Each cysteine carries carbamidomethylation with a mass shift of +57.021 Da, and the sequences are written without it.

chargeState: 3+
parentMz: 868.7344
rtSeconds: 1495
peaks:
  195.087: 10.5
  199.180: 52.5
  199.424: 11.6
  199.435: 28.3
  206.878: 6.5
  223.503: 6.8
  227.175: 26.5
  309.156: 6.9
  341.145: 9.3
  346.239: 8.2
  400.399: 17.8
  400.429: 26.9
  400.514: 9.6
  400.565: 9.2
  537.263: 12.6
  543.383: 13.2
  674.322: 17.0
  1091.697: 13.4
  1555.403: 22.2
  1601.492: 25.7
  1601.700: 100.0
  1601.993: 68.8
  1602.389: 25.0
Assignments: 537.263 [y5] | 674.322 [y6 +H] | 227.175 [b2 +II] | 199.180 [a2] | 341.145 [int NPE]
Best match: IINPESNTSSTETYQHQHSSTSR (prob. 60%); else other (prob. 40%)
Observed mass: 2603.181 Da

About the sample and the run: Organism(s): Schistosoma mansoni. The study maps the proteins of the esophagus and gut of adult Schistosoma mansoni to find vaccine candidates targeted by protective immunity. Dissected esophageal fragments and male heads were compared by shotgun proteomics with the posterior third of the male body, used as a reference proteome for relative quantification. Sample details: material: esophageal fragment; time: adult, 45 days after mouse infection. Proteolysis: trypsin.